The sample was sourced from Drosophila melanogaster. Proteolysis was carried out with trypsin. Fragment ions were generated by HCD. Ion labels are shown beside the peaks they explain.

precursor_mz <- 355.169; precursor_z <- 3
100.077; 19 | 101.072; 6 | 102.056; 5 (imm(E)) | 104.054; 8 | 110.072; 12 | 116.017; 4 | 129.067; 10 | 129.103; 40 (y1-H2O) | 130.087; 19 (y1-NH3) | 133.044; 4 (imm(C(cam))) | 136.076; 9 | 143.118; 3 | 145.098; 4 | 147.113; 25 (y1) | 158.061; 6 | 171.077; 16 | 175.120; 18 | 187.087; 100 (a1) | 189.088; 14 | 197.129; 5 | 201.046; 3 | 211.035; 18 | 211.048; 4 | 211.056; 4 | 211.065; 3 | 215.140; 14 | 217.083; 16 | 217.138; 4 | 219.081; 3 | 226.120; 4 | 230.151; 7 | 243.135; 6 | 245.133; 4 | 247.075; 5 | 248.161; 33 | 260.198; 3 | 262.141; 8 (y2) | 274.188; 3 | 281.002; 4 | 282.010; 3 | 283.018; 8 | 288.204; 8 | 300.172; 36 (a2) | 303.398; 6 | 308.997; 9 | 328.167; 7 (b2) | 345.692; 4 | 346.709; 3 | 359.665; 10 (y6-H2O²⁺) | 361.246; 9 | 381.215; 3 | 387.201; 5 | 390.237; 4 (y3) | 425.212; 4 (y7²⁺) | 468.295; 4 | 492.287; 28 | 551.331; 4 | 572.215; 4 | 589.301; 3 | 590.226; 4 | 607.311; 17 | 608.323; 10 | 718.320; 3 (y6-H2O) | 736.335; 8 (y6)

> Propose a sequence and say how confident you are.
(fo)-WLEGC(cam)KDK, probability 0.90

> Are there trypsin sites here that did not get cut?
Yes: after K6 (1 in all).

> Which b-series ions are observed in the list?
b2.